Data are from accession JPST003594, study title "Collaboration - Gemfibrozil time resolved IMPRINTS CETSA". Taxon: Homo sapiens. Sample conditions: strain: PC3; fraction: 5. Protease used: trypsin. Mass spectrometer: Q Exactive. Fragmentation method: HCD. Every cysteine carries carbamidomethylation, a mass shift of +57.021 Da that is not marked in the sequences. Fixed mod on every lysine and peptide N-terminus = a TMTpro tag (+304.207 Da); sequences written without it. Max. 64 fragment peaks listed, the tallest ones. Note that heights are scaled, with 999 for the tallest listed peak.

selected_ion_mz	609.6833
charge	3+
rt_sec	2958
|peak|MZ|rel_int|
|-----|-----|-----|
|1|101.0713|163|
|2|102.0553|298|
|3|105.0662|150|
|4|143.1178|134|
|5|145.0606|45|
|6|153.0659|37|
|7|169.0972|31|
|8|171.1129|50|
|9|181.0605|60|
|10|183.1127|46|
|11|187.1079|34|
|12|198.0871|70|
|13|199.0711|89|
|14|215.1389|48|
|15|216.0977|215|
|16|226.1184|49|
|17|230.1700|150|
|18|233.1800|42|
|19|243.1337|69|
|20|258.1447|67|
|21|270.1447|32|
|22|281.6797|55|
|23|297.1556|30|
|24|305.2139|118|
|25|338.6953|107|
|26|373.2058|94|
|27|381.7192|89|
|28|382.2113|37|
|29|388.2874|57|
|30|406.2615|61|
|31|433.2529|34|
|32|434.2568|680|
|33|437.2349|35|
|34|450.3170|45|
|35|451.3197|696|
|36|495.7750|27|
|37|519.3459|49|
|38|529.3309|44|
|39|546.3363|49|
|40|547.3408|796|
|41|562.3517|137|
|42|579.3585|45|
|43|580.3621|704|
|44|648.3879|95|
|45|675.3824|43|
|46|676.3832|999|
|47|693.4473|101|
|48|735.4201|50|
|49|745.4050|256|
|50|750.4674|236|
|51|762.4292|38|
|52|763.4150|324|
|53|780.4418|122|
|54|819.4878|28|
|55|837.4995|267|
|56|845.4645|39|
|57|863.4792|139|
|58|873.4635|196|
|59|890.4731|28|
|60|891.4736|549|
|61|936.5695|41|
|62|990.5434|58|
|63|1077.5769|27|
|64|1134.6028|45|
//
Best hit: ELESQVSGLEK
Probability correct: 99%
Modified residues: only the fixed ones | Calculated monoisotopic mass: 1826.0282 Da | Explained intensity: 84% | Bonds covered: 10 of 10 | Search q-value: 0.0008
Fragment assignments:
101.07: imm(Q)
102.06: imm(E)
143.12: internal-GL-CO
145.06: internal-SG
169.10: internal-VS-H2O
171.11: internal-GL
187.11: internal-VS
198.09: internal-SQ-H2O
215.14: internal-LE-CO
216.10: internal-SQ
243.13: internal-LE
258.14: internal-SGL
281.68: y2-H2O^2
305.21: intact tag
406.26: a1
434.26: b1
451.32: y1
519.35: a2
529.33: b2-H2O
547.34: b2
562.35: y2-H2O
580.36: y2
648.39: a3
676.38: b3
693.45: y3
735.42: a4
745.41: b4-H2O
750.47: y4
763.42: b4
819.49: y5-H2O
837.50: y5
863.48: a5
873.46: b5-H2O
891.47: b5
936.57: y6
990.54: b6
1077.58: b7
1134.60: b8